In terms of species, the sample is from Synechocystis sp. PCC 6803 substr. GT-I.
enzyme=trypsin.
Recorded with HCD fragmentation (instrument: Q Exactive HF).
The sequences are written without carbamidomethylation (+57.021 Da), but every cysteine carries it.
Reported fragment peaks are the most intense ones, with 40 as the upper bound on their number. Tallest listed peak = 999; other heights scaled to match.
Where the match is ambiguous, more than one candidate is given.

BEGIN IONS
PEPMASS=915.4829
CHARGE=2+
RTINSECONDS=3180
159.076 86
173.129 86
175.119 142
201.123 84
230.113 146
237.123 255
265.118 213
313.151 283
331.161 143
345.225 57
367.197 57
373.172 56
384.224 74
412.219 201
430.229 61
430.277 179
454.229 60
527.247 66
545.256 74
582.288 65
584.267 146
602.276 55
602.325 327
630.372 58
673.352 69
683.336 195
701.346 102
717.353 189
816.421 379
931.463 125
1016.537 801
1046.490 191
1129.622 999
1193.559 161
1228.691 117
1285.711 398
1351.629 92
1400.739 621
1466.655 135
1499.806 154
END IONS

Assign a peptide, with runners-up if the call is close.
TGATVDGVITVVDGDALAR
Confidence: confident, 99%

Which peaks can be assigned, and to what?
y11 = 1129.622; y10 = 1016.537; y14 = 1400.739; y13 = 1285.711; y8 = 816.421; y6 = 602.325; b4-H2O = 313.151; b5-H2O = 412.219; b8-H2O = 683.336; y7 = 717.353; y4 = 430.277; y15 = 1499.806; b3 = 230.113; b7-H2O = 584.267; b4 = 331.161; y1 = 175.119; y12 = 1228.691; b8 = 701.346; b2 = 159.076; internal TV-CO = 173.129; internal TV = 201.123; b6 = 545.256; a8 = 673.352; b6-H2O = 527.247; b5 = 430.229; internal TVDG = 373.172; b7 = 602.276

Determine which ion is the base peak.
The peak at m/z 1129.622 comes from y11, that is, the last 11 residues (ITVVDGDALAR), charge 1+.

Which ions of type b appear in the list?
b2, b3, b4, b5, b6, b7 and b8.

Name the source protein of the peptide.
CobW protein (cobW, Q55822), residues 130 to 148.